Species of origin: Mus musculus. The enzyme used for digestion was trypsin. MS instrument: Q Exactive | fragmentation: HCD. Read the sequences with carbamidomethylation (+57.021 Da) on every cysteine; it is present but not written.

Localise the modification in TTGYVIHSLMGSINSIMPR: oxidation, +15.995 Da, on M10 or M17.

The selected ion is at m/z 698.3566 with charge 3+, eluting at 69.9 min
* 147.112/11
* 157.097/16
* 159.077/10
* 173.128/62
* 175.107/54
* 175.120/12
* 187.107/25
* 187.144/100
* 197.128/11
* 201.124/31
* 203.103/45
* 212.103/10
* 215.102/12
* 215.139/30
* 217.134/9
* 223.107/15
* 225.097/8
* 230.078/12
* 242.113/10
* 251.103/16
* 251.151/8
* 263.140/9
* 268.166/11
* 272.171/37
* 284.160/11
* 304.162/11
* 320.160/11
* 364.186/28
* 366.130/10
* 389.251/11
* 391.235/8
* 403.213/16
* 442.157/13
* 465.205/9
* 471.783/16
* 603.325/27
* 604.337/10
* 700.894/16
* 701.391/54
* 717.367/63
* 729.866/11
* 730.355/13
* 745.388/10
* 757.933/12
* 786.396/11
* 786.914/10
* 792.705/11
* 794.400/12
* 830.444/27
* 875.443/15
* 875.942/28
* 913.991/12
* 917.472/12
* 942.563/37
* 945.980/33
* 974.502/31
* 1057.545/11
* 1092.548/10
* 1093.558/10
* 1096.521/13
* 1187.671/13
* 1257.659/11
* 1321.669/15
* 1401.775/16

TTGYVIHSLM[Oxidation]GSINSIMPR, modified at M10. The signal assigned to y6 at 717.367, y7 at 830.444 and y9 at 974.502 is compatible with M10 and not with M17.

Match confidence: 0.99
Interpreted peaks: 175.120 = y1, 272.171 = y2, 403.213 = y3, 603.325 = y5, 717.367 = y6, 830.444 = y7, 917.472 = y8, 974.502 = y9, 1321.669 = y12, 729.866 = y13²⁺, 786.396 = y14²⁺, 945.980 = y17²⁺, 203.103 = b2, 1057.545 = y10-CH4SO, 1257.659 = y12-CH4SO, 242.113 = b3-H2O, 175.107 = a2, 320.160 = int. GYV